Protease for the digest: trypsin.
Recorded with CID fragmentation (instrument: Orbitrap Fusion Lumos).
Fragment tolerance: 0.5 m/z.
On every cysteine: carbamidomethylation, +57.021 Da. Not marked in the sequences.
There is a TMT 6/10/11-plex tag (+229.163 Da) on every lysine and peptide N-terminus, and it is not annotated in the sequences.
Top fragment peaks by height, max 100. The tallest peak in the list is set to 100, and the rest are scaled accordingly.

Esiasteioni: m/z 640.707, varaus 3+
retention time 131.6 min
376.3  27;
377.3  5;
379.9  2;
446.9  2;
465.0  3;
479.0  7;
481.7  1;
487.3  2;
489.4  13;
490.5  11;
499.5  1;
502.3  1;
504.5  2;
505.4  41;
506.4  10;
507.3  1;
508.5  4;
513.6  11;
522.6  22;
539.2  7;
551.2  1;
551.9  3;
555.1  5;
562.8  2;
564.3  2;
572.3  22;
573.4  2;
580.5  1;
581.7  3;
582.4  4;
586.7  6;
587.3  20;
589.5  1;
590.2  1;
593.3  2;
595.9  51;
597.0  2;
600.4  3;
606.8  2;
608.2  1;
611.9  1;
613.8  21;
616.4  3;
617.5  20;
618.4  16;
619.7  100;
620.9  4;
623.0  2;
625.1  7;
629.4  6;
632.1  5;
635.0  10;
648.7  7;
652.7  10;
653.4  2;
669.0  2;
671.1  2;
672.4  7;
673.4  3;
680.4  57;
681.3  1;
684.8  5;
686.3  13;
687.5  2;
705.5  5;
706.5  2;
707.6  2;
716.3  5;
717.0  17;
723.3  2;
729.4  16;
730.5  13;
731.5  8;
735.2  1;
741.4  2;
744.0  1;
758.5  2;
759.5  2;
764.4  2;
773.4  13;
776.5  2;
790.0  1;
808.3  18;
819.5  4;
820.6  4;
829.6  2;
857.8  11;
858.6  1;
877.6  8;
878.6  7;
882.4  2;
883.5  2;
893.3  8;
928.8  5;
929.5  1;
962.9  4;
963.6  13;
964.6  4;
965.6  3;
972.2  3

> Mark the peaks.
y1 376.3, y1 iso1 377.3, y2 489.4, b7-18^2 513.6, b7^2 522.6, b8^2 595.9, y3 617.5, parent-18^3 635.0, b9^2 652.7, b4 672.4, b4 iso1 673.4, y9-18^2 680.4, b11^2 773.4, b5 819.5, y5 877.6

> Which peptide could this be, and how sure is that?
#1 LISEM[+15.9949]HSFIQIK	0.99

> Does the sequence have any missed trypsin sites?
Count: 0.

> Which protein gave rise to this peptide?
Gamma-interferon-inducible protein 16 (IFI16, Q16666), residues 378 to 389.

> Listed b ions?
b4, b5, b7, b8, b9 and b11.